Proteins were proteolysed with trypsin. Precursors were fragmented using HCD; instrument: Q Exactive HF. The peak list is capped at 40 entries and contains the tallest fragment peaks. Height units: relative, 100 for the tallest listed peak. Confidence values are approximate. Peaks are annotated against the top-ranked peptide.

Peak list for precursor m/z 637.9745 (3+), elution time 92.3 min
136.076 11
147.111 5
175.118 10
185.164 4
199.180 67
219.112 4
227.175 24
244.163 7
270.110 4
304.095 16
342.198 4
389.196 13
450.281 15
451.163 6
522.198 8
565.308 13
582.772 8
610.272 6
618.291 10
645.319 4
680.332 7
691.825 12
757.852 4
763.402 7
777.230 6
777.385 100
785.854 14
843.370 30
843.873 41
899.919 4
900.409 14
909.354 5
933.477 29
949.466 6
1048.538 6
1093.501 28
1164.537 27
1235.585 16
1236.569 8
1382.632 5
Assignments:
175.118 y1
199.180 a2
219.112 int. FA
227.175 b2
304.095 int. DGM
342.198 b3
389.196 y6²⁺
450.281 y3
451.163 int. DGMF
565.308 y4
582.772 y10²⁺
618.291 y11²⁺
680.332 y5
691.825 y12²⁺
777.385 y6
785.854 y14²⁺
843.370 y15²⁺
843.873 y15²⁺+i
899.919 y16²⁺
933.477 y8
1093.501 y9
1164.537 y10
1235.585 y11
1382.632 y12
Suggested sequence: LLDGMFAAC(cam)GVPDDKFR [0.99]
Formula: C84H130N22O25S2; Monoisotopic mass: 1910.9019 Da; Mass error: -0.1 ppm; Matched intensity: 83%; Cleavages seen: 13 of 16; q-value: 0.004; Measured neutral mass: 1910.902 Da; Order not fixed by the main ion series: G4-M5, G10-V11, K15-F16